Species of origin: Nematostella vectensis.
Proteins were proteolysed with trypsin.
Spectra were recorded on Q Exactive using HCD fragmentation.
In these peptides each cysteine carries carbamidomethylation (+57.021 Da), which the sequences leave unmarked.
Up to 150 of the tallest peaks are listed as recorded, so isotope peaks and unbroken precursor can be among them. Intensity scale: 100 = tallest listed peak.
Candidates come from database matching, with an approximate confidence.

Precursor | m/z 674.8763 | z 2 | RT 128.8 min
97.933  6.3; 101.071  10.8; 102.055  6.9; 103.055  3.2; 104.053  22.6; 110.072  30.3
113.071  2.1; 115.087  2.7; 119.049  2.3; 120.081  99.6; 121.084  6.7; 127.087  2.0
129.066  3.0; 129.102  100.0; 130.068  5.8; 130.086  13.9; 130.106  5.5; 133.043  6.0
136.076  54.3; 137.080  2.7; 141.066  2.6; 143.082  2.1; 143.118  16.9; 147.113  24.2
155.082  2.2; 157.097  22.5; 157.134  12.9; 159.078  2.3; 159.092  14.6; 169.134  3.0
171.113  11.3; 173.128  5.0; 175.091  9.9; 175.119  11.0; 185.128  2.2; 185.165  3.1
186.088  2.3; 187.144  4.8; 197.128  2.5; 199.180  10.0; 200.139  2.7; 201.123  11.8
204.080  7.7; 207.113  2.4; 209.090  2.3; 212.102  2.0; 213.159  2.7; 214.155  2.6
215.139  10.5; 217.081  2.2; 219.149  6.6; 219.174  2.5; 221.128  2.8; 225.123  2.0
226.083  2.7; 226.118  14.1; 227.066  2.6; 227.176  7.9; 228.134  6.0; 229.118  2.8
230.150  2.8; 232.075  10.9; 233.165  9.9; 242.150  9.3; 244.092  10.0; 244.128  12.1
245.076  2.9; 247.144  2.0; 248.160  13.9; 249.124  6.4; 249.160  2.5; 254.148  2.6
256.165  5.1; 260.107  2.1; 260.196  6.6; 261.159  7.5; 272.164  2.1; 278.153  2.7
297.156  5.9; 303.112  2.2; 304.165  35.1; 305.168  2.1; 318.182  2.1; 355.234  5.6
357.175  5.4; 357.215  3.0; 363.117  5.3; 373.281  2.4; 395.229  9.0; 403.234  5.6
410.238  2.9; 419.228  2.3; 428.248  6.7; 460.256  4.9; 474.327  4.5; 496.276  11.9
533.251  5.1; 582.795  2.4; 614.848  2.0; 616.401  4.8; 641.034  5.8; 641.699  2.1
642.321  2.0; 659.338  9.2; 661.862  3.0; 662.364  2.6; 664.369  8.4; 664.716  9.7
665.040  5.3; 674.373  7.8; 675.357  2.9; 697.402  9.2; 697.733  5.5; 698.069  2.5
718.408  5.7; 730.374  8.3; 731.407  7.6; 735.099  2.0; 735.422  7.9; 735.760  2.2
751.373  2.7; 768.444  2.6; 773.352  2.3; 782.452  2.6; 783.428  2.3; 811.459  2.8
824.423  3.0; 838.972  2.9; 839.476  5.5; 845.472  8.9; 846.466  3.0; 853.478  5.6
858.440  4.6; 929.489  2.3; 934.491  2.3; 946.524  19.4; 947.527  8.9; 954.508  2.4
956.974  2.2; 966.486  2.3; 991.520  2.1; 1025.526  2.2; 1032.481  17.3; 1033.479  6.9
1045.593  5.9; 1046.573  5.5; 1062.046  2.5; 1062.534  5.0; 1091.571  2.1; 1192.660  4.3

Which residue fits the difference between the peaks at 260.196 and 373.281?
The gap is 113.085, which matches leucine or isoleucine (L/I), residue mass 113.084.

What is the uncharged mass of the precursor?
Using (m/z − 1.00728) × 2, the mass is 1347.738 Da.

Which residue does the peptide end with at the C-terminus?
The residue is lysine (K).

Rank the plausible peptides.
(carb)-LFVTNDAATIIK, 90%

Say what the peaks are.
y1 +K at 147.113, y2 +I at 260.196, y3 +I at 373.281, y4 +T at 474.327, y6 +AA at 616.401, y8 +ND at 845.472, y9 +T at 946.524, y10 +V at 1045.593, y11 +F at 1192.660, b1 +(carb)-L at 157.097, b2 +F at 304.165, b3 +V at 403.234, y1-17 at 130.086, y7-18^2 at 357.215, y9-17 at 929.489, a1 at 129.102, int(AAT-18) at 226.118, int(AAT) at 244.128, Imm-F at 120.081, Imm-F M+1 at 121.084, a1 M+1 at 130.106, b2 M+1 at 305.168, y9 M+1 at 947.527

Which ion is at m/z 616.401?
What appears at m/z 616.401 is y6, namely the last 6 residues (AATIIK), charge 1+.